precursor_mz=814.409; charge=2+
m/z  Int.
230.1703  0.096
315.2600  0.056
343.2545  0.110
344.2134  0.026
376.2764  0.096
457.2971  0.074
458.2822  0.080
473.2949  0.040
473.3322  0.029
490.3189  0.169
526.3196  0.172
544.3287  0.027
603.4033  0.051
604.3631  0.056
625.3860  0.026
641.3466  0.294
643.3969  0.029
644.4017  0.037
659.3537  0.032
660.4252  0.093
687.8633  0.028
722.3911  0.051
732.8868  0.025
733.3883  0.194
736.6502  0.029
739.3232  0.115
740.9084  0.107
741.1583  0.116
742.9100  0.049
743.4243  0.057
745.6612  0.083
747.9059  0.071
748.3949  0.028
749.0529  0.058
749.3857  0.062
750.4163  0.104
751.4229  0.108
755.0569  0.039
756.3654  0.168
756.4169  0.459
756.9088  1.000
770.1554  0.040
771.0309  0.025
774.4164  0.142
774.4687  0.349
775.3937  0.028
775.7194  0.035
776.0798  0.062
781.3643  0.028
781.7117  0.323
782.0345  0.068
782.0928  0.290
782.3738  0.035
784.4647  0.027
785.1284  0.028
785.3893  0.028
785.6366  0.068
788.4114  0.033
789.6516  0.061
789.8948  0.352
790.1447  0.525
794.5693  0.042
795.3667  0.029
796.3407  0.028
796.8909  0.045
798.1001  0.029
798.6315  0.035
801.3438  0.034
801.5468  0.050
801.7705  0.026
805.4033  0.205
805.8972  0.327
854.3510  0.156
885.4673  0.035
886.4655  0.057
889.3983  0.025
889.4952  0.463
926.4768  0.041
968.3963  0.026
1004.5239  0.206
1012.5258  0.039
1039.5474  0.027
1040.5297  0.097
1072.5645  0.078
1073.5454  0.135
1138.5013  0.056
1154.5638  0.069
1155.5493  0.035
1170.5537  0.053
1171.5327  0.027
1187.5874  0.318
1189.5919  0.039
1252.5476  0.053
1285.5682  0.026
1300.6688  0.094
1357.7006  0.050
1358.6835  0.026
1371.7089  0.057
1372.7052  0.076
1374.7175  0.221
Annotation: y1 at 376.2764, y2 at 490.3189, y3 at 603.4033, y4 at 660.4252, y5 at 774.4687, y6 at 889.4952, y7 at 1004.5239, y9 at 1285.5682, b1 at 343.2545, b2 at 457.2971, b4 at 739.3232, b5 at 854.3510, b6 at 968.3963, b8 at 1138.5013, b9 at 1252.5476, y2-NH3 at 473.2949, y4-NH3 at 643.3969, y8-H3PO4 at 1073.5454, y9-H3PO4 at 1187.5874, b3-H3PO4 at 526.3196, b4-H3PO4 at 641.3466, b8-H3PO4 at 1040.5297, b9-H3PO4 at 1154.5638, a1 at 315.2600, precursor-H2O^2 at 805.4033, precursor-NH3^2 at 805.8972, tag ion at 230.1703
Peptide call: (tmt)-INS(ph)DDNGINK(tmt) (very high)
Modified residues: a TMT 6/10/11-plex tag on the N-terminus, phosphorylation on S3 and a TMT 6/10/11-plex tag on K10 | Monoisotopic mass: 1626.8020 Da | Explained intensity: 37% | Backbone bonds with an ion: 9 of 9 | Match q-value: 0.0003 | Protein: Phosphatidylinositol 3- and 4-kinase, putative (PF3D7_0311300, O77353) | Location: 813-822 | Measured neutral mass: 1626.803 Da | Residues the ladder does not order: none

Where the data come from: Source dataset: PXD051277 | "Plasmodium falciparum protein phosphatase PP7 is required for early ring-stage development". organism=Plasmodium falciparum 3D7. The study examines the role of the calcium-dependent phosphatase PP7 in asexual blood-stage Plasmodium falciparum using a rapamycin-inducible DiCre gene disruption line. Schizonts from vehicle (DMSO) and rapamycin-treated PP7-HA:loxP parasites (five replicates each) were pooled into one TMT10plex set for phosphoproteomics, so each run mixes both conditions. Sample details: strain: 3D7 DiCre PP7-HA:loxP; material: schizonts (saponin-lysed parasite pellet); medium: RPMI 1640 with Albumax II in human erythrocytes; extract: SMOAC phosphopeptide enrichment, basic reversed-phase fractionation; tmt channels: vehicle (DMSO) vs rapamycin-induced PP7 disruption, 5 each; fraction: fraction 4. The digest was prepared with trypsin. MS/MS on Orbitrap Eclipse, fragmentation by CID.